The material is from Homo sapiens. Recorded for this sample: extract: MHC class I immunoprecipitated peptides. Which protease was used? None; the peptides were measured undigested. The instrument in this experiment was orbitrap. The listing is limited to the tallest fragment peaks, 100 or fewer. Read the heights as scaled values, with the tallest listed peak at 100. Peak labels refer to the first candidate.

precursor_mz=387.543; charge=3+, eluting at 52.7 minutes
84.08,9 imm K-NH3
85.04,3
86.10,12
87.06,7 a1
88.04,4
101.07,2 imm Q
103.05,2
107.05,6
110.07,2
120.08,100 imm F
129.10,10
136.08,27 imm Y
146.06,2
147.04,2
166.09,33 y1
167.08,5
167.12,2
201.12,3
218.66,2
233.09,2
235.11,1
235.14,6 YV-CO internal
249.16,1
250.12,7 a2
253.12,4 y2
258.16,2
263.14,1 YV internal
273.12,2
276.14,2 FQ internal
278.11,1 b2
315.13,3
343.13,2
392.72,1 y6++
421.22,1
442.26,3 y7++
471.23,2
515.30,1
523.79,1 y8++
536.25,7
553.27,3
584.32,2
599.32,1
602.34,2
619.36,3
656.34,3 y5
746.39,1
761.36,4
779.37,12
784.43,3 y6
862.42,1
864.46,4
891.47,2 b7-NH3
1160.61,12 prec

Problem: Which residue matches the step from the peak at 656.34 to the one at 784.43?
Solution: The step is 128.09; lysine (K) has residue mass 128.09 and matches it.

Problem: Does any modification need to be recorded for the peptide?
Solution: The answer is no.

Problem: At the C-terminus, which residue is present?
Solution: F (phenylalanine).

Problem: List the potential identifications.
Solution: NYVKKFQSF
Estimated confidence: 0.99

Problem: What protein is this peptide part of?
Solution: Protein FRG1 (FRG1, Q14331), residues 208 to 216.

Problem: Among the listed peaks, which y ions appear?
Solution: y1, y2, y5, y6, y7 and y8.

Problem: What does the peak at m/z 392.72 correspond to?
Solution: The m/z 392.72 peak is y6++, meaning the last 6 residues (KKFQSF), charge 2+.

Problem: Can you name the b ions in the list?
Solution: b2.